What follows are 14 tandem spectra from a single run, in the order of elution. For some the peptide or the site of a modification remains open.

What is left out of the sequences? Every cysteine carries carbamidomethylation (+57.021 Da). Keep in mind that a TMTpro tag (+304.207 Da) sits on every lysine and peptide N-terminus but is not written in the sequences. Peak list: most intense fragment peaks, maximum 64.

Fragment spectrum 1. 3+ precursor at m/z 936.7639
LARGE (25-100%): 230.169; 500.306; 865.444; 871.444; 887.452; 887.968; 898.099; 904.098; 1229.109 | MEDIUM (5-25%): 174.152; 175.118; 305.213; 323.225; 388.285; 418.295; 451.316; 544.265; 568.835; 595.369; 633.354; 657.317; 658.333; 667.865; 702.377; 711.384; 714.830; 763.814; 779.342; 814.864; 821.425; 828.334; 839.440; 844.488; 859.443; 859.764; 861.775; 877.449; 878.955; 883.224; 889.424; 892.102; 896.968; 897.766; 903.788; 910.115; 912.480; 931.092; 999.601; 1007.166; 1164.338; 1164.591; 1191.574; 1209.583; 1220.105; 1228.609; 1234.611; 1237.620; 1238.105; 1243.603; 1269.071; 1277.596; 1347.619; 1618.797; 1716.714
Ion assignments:
  595.369 y3
  839.440 y5
  1209.583 y9
  999.601 b3
  500.306 b3++
  568.835 b4++
  633.354 b5++
  821.425 y5-H2O
  1191.574 y9-H2O
  667.865 b6-H3PO4++
  904.098 p-H3PO4+++
  931.092 p-NH3+++
  305.213 tag ion
Likeliest peptide: KFDHES[Phospho]S[Phospho]PGTDEDKSG
Confidence in the match: 75%
Close rivals: KFDHES[Phospho]SPGT[Phospho]DEDKSG (prob. 15%)

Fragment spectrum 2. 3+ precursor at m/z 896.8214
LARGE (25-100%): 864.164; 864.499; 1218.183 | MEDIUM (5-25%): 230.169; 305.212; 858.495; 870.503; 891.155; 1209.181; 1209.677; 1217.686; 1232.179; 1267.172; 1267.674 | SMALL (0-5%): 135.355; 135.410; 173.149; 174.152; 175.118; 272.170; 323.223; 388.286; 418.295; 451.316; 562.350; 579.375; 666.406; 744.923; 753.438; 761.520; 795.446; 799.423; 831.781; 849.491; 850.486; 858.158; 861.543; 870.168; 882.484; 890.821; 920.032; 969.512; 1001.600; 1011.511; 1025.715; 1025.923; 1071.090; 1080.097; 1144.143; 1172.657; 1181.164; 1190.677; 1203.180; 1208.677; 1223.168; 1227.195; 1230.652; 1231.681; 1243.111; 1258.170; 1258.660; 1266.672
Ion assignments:
  451.316 y1
  579.375 y2
  666.406 y3
  753.438 y4
  882.484 y5
  969.512 y6
  744.923 y8++
  795.446 y9++
  418.295 b1
  861.543 b5
  562.350 y2-NH3
  1001.600 b7-H3PO4
  864.164 p-H3PO4+++
  890.821 p-H2O+++
  891.155 p-NH3+++
  305.212 tag ion
  864.499 p-H3PO4+++ M+1
Likeliest peptide: LSSLRAS[Phospho]TSKSESSQK
Confidence in the match: 80%
Close rivals: LS[Phospho]SLRASTSKSESSQK (prob. 5%); LSSLRAST[Phospho]SKSESSQK (prob. 5%)

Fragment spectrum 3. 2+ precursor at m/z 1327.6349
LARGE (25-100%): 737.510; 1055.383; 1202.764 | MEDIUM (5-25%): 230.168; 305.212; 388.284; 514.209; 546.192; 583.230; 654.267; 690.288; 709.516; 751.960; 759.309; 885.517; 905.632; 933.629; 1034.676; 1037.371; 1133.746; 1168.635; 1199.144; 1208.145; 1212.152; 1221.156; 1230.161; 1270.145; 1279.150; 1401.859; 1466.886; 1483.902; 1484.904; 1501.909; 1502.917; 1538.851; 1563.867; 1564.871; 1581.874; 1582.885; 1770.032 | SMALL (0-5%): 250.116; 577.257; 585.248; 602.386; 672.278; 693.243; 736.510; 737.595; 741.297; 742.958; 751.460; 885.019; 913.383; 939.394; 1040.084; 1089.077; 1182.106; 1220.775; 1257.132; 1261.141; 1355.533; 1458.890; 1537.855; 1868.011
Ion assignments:
  690.288 y7
  1055.383 y10
  737.510 b1
  933.629 b3
  1034.676 b4
  1133.746 b5
  1220.775 b6
  672.278 y7-H2O
  759.309 y8-H3PO4
  1037.371 y10-H2O
  1202.764 b6-H2O
  1401.859 b8-NH3
  1501.909 b9-H3PO4
  1581.874 b9-H2O
  751.460 b9-H3PO4++
  709.516 a1
  905.632 a3
  514.209 internal-PTEGE
  585.248 internal-PTEGEA
  693.243 internal-PTS[Phospho]PTE
  305.212 tag ion
  751.960 b9-H3PO4++ M+1
  1502.917 b9-H3PO4 M+1
Likeliest peptide: KPVTVSPTT[Phospho]PTS[Phospho]PTEGEAS
Confidence in the match: 40%
Close rivals: KPVTVS[Phospho]PTTPTS[Phospho]PTEGEAS (prob. 30%); KPVTVSPT[Phospho]TPTS[Phospho]PTEGEAS (prob. 15%)
From protein: Cytoplasmic dynein 1 light intermediate chain 1 (DYNC1LI1, Q9Y6G9) | Organism: Homo sapiens

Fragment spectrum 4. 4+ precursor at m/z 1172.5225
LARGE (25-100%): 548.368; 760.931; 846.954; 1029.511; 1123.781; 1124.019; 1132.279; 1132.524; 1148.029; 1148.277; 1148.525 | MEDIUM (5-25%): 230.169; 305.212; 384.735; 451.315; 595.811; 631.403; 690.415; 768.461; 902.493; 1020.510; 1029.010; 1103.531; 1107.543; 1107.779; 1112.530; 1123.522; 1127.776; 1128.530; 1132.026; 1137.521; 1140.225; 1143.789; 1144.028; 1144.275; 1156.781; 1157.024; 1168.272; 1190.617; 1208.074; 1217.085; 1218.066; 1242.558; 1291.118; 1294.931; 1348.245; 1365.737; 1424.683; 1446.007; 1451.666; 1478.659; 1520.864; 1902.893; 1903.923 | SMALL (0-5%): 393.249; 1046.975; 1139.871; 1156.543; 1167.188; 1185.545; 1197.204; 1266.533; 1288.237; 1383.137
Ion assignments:
  451.315 y1
  548.368 y2
  1190.617 y7
  595.811 y7++
  690.415 b3
  902.493 b5
  1520.864 b8
  760.931 b8++
  846.954 b10++
  1029.511 b13++
  1217.085 b16++
  631.403 y3-H3PO4
  768.461 y4-H3PO4
  384.735 y4-H3PO4++
  1266.533 y18-H3PO4++
  1020.510 b13-H2O++
  1208.074 b16-H2O++
  1148.029 p-H3PO4++++
  1168.272 p-NH3++++
  305.212 tag ion
  1148.277 p-H3PO4++++ M+1
  1148.525 p-H3PO4++++ M+2
Likeliest peptide: TRQPDAKDGDSYDPYDFS[Phospho]DTEEEM[Oxidation]PQVHT[Phospho]PK
Confidence in the match: 55%
Close rivals: TRQPDAKDGDSYDPYDFSDT[Phospho]EEEM[Oxidation]PQVHT[Phospho]PK (prob. 30%)
From protein: DNA replication licensing factor MCM3 (MCM3, P25205) | Organism: Homo sapiens

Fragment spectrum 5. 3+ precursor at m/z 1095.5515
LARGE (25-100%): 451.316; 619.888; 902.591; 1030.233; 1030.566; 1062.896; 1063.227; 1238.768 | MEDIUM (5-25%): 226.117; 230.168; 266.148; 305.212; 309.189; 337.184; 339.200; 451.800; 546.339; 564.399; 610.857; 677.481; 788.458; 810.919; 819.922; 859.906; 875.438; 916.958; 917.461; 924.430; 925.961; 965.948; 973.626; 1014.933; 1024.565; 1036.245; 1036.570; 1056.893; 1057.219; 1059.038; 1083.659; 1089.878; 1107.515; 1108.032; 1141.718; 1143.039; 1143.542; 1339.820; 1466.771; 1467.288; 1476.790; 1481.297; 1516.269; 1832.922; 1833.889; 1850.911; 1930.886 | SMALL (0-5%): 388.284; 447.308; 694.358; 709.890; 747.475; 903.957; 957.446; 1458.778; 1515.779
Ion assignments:
  451.316 y1
  564.399 y2
  677.481 y3
  902.591 y5
  451.800 y5++
  973.626 y6
  1141.718 y8
  1238.768 y9
  619.888 y9++
  1339.820 y10
  447.308 b2++
  546.339 b4-H3PO4++
  610.857 b5-H3PO4++
  694.358 b6-H3PO4++
  859.906 b9-H3PO4++
  924.430 b10-H3PO4++
  1014.933 b11-H2O++
  1107.515 b14-H3PO4++
  1143.039 b15-H3PO4++
  1062.896 p-H3PO4+++
  1089.878 p-NH3+++
  226.117 internal-PQ
  266.148 internal-PPA
  337.184 internal-PPAA
  339.200 internal-PQL
  305.212 tag ion
  1143.542 b15-H3PO4++ M+1
Likeliest peptide: KRES[Phospho]ES[Phospho]ESDETPPAAPQLIK
Confidence in the match: 95%
Close rivals: KRES[Phospho]ESES[Phospho]DETPPAAPQLIK (prob. 5%)
Monoisotopic mass: 3283.6560 Da | From protein: H/ACA ribonucleoprotein complex subunit DKC1 (DKC1, O60832) | Organism: Homo sapiens

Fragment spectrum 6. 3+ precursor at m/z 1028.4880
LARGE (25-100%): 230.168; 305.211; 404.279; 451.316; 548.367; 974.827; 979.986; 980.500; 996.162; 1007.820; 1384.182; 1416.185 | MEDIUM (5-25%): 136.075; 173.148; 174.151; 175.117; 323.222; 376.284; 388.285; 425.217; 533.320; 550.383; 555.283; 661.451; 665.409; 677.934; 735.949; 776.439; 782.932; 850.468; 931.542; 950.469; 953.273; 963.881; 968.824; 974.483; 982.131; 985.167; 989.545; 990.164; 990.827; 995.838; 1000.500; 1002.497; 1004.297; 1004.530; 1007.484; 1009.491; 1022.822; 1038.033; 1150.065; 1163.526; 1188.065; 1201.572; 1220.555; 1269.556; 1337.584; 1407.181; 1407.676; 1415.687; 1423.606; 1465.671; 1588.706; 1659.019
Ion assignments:
  451.316 y1
  548.367 y2
  661.451 y3
  677.934 y6++
  850.468 y9++
  404.279 b1
  533.320 b2
  1000.500 y12-NH3++
  376.284 a1
  136.075 imm(Y)
  305.211 tag ion
Likeliest peptide: VEM[Oxidation]YS[Phospho]GSDDDDDFNKLPK
Confidence in the match: 45%
Close rivals: VEM[Oxidation]Y[Phospho]SGSDDDDDFNKLPK (prob. 30%); VEM[Oxidation]YSGS[Phospho]DDDDDFNKLPK (prob. 15%)
From protein: Eukaryotic translation initiation factor 5B (EIF5B, O60841) | Organism: Homo sapiens

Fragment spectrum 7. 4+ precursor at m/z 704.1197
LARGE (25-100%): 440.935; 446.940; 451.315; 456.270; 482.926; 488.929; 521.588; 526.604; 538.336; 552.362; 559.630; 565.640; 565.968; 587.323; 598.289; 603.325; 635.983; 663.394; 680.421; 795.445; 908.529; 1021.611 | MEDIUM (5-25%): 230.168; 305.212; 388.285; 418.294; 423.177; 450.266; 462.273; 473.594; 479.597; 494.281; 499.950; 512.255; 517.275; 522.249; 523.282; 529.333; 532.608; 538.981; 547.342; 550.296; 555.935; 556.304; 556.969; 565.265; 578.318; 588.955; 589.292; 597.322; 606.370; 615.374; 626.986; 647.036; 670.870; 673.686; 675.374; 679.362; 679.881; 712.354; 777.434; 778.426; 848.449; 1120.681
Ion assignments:
  451.315 y1
  552.362 y2
  680.421 y3
  795.445 y4
  908.529 y5
  1021.611 y6
  1120.681 y7
  418.294 b1
  521.588 b8+++
  565.265 b9+++
  598.289 b10+++
  635.983 b11+++
  663.394 y3-NH3
  777.434 y4-H2O
  778.426 y4-NH3
  587.323 b5-H3PO4++
  423.177 internal-PGHM
  305.212 tag ion
Likeliest peptide: ISS[Phospho]KS[Phospho]PGHMVILDQTK
Confidence in the match: 45%
Close rivals: IS[Phospho]SKS[Phospho]PGHMVILDQTK (prob. 45%); IS[Phospho]S[Phospho]KSPGHMVILDQTK (prob. 10%)

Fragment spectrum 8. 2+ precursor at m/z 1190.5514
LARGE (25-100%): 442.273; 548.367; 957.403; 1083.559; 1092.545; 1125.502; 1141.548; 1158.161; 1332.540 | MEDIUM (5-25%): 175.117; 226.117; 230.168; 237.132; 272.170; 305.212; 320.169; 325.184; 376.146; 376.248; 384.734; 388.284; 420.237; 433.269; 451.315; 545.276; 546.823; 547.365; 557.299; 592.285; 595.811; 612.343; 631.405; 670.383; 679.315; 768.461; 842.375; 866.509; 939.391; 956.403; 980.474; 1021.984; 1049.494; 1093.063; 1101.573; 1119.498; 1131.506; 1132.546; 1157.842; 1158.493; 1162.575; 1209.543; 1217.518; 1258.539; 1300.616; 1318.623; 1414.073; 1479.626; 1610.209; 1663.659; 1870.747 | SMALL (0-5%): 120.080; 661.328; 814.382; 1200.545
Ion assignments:
  175.117 y1
  272.170 y2
  442.273 y4
  557.299 y5
  670.383 y6
  866.509 y8
  376.248 b1
  433.269 b2
  980.474 b7
  1049.494 b8-H3PO4
  1162.575 b9-H3PO4
  1141.548 p-H3PO4++
  305.212 tag ion
Likeliest peptide: AGMSSNQS[Phospho]ISS[Phospho]PVLDAVPR
Confidence in the match: 55%
Close rivals: AGMSSNQSIS[Phospho]S[Phospho]PVLDAVPR (prob. 15%); AGMSSNQS[Phospho]IS[Phospho]SPVLDAVPR (prob. 10%); AGMSS[Phospho]NQSISS[Phospho]PVLDAVPR (prob. 5%)
From protein: Serine/arginine repetitive matrix protein 2 (SRRM2, Q9UQ35) | Organism: Homo sapiens

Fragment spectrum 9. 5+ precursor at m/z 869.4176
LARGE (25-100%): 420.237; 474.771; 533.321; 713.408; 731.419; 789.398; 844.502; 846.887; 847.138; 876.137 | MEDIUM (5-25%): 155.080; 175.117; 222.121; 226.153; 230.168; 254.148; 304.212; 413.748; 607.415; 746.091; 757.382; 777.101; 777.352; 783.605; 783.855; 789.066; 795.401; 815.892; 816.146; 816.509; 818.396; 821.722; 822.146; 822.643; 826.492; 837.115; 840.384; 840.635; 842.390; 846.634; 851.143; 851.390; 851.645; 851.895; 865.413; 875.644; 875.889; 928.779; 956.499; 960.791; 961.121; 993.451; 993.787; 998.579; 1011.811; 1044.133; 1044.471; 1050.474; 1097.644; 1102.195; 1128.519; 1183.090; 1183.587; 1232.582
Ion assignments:
  175.117 y1
  607.415 y2
  304.212 y2++
  474.771 y5++
  821.722 y18+++
  993.451 y23+++
  420.237 b1
  533.321 b2
  731.419 b4
  844.502 b5
  998.579 b7
  1097.644 b8
  1183.090 y18-H3PO4++
  713.408 b4-H2O
  826.492 b5-H2O
  816.509 a5
  155.080 internal-PG
  254.148 internal-PGV
  993.787 y23+++ M+1
  1183.587 y18-H3PO4++ M+1
Likeliest peptide: DLPTIPGVTS[Phospho]PSSDEPPMEASQSHLRNS[Phospho]PEDKR
Confidence in the match: 30%
Close rivals: DLPTIPGVTSPS[Phospho]SDEPPMEASQSHLRNS[Phospho]PEDKR (prob. 10%); DLPTIPGVTSPSS[Phospho]DEPPMEASQSHLRNS[Phospho]PEDKR (prob. 10%); DLPTIPGVTS[Phospho]PSSDEPPMEASQS[Phospho]HLRNSPEDKR (prob. 5%)

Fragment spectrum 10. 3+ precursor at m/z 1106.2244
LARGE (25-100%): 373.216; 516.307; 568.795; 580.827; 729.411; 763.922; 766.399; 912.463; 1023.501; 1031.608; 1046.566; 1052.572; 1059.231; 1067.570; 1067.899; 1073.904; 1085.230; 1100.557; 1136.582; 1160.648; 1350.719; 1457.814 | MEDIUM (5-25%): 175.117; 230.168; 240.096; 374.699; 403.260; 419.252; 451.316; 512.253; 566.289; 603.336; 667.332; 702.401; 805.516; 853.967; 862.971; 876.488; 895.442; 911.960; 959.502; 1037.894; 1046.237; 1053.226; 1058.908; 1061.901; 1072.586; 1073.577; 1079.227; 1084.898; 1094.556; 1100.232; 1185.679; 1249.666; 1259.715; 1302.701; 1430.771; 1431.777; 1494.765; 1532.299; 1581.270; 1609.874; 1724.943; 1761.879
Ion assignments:
  175.117 y1
  373.216 y3
  805.516 y4
  403.260 y4++
  1031.608 y6
  516.307 y6++
  1160.648 y7
  580.827 y7++
  1259.715 y8
  1457.814 y10
  729.411 y10++
  911.960 y13++
  419.252 b1
  566.289 b2
  667.332 b3
  766.399 b4
  895.442 b5
  1023.501 b6
  1136.582 b7
  1249.666 b8
  1350.719 b9
  1494.765 b11
  763.922 y11-H3PO4++
  1724.943 y13-H3PO4
  862.971 y13-H3PO4++
  603.336 b3-CH4SO
  702.401 b4-CH4SO
  959.502 b6-CH4SO
  1072.586 b7-CH4SO
  1430.771 b11-CH4SO
  1761.879 b14-H3PO4
  1073.577 p-H3PO4+++
  1084.898 p-CH4SO+++
  1100.232 p-H2O+++
  1100.557 p-NH3+++
  912.463 y13++ M+1
  1073.904 p-H3PO4+++ M+1
  1085.230 p-CH4SO+++ M+1
  1431.777 b11-CH4SO M+1
Likeliest peptide: NM[Oxidation]TVEQLLTGSPTS[Phospho]PTVEPEKPTR
Confidence in the match: 98%
Monoisotopic mass: 3315.6919 Da | From protein: (E3-independent) E2 ubiquitin-conjugating enzyme (UBE2O, Q9C0C9) | Organism: Homo sapiens

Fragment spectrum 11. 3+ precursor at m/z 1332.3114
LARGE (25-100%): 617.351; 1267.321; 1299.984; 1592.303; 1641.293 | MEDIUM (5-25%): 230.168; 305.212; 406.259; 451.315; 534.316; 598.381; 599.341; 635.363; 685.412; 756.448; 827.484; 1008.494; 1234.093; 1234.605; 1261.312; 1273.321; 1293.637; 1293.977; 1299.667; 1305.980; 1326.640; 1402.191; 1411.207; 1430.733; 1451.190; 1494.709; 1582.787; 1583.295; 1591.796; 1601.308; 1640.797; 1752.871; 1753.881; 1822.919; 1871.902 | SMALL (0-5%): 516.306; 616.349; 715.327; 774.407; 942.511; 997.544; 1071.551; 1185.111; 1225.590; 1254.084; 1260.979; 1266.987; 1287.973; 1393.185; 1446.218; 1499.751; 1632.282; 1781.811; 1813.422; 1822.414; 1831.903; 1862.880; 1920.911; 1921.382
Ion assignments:
  451.315 y1
  598.381 y2
  685.412 y3
  756.448 y4
  827.484 y5
  942.511 y6
  1071.551 y7
  1234.605 y8
  1430.733 y10
  1781.811 y13
  1254.084 y19++
  1640.797 y27++
  406.259 b1
  534.316 b2
  715.327 b3
  1008.494 b6
  1499.751 y11-H3PO4
  1591.796 y27-H3PO4++
  1632.282 y27-NH3++
  516.306 b2-H2O
  617.351 b3-H3PO4
  997.544 b7-H3PO4
  1234.093 b20-H3PO4++
  305.212 tag ion
  1592.303 y27-H3PO4++ M+1
  1641.293 y27++ M+1
Likeliest peptide: TQT[Phospho]PPVSPAPQPTEERLPSS[Phospho]PVYEDAASFK
Confidence in the match: 90%
Close rivals: TQT[Phospho]PPVSPAPQPTEERLPS[Phospho]SPVYEDAASFK (prob. 5%)
Monoisotopic mass: 3993.9299 Da | From protein: Src substrate cortactin (CTTN, Q14247) | Organism: Homo sapiens

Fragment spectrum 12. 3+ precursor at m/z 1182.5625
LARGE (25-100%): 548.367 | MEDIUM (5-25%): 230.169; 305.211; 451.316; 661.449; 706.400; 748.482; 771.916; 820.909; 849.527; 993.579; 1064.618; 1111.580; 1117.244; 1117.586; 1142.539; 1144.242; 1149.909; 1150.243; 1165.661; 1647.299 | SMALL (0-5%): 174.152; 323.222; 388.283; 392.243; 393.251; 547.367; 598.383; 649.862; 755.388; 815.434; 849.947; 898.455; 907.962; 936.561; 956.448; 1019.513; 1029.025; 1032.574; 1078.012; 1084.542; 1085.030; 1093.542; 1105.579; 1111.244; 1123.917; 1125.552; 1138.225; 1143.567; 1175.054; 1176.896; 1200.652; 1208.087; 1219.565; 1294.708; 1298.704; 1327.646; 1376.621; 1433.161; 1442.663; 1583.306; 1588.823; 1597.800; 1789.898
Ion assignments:
  451.316 y1
  548.367 y2
  661.449 y3
  748.482 y4
  849.527 y5
  936.561 y6
  993.579 y7
  1064.618 y8
  1165.661 y9
  1294.708 y10
  392.243 b1
  755.388 b7++
  820.909 b8++
  1298.704 b6-H3PO4
  649.862 b6-H3PO4++
  706.400 b7-H3PO4++
  771.916 b8-H3PO4++
  815.434 b9-H3PO4++
  956.448 b11-H3PO4++
  1149.909 p-H3PO4+++
  1176.896 p-NH3+++
  305.211 tag ion
Likeliest peptide: SFS[Phospho]KEELMSS[Phospho]DLEETAGSTSIPK
Confidence in the match: 80%
Close rivals: SFS[Phospho]KEELMS[Phospho]SDLEETAGSTSIPK (prob. 10%); S[Phospho]FSKEELMSS[Phospho]DLEETAGSTSIPK (prob. 10%)
From protein: Nucleolar protein 56 (NOP56, O00567) | Organism: Homo sapiens

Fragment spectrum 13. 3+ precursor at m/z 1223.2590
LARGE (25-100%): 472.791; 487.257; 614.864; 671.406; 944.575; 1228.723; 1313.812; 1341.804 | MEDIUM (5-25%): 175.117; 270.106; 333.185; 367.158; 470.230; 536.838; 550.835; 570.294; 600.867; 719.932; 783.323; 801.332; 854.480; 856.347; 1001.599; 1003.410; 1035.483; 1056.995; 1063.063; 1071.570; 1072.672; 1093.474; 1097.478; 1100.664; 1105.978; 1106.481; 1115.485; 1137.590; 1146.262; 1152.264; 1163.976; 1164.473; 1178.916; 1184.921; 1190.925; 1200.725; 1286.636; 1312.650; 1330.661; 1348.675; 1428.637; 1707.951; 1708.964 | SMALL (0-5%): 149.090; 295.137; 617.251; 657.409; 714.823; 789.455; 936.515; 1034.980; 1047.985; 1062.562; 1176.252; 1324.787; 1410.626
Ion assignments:
  175.117 y1
  333.185 y3
  487.257 y5
  856.347 y8
  1003.410 y9
  1428.637 y14
  714.823 y14++
  1163.976 y22++
  944.575 b6
  472.791 b6++
  1001.599 b7
  1100.664 b8
  550.835 b8++
  1228.723 b9
  614.864 b9++
  1341.804 b10
  671.406 b10++
  719.932 b11++
  1707.951 b14
  854.480 b14++
  470.230 y5-NH3
  570.294 y6-H3PO4
  1330.661 y14-H3PO4
  1410.626 y14-H2O
  1324.787 b10-NH3
  1071.570 b18-H3PO4++
  1072.672 a8
  1200.725 a9
  1313.812 a10
  270.106 internal-PGD
  367.158 internal-PPGD
  617.251 internal-PPGDYS
  1164.473 y22++ M+1
  1708.964 b14 M+1
Likeliest peptide: RVVLGDGVQLPPGDYSTT[Phospho]PGGTLFSTT[Phospho]PGGTR
Confidence in the match: 75%
Close rivals: RVVLGDGVQLPPGDYS[Phospho]TTPGGTLFSTT[Phospho]PGGTR (prob. 5%)

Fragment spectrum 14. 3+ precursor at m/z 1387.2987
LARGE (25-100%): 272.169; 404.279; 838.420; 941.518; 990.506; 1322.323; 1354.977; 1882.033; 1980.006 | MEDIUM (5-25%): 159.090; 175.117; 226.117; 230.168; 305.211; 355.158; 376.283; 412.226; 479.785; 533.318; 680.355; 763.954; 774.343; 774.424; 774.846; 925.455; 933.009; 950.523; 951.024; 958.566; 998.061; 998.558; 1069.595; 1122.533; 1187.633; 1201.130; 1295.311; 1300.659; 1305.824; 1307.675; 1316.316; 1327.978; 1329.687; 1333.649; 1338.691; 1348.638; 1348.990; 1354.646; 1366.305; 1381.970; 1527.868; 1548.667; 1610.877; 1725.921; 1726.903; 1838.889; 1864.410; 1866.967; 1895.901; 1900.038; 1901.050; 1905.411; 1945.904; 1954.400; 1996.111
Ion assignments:
  175.117 y1
  272.169 y2
  1980.006 y14
  990.506 y14++
  404.279 b1
  533.318 b2
  680.355 b3
  838.420 b5
  925.455 b6
  412.226 y4-H3PO4
  958.566 y6-H3PO4
  479.785 y6-H3PO4++
  1527.868 y11-H3PO4
  1882.033 y14-H3PO4
  941.518 y14-H3PO4++
  998.061 y15-H3PO4++
  774.424 b5-CH4SO
  1122.533 b8-H3PO4
  376.283 a1
  1354.646 p-H3PO4+++
  226.117 internal-PQ
  355.158 internal-PQE
  159.090 imm(W)
  305.211 tag ion
  998.558 y15-H3PO4++ M+1
  1354.977 p-H3PO4+++ M+1
Likeliest peptide: VEM[Oxidation]GTSS[Phospho]QNDVDMSWIPQETLNQINKAS[Phospho]PR
Confidence in the match: 70%
Close rivals: VEM[Oxidation]GTSSQNDVDMS[Phospho]WIPQETLNQINKAS[Phospho]PR (prob. 15%)

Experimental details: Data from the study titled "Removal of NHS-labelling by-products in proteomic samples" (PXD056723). The study covers Homo sapiens and Bos taurus. Enzyme used for proteolysis: trypsin. Which instrument and fragmentation? Orbitrap Ascend and HCD.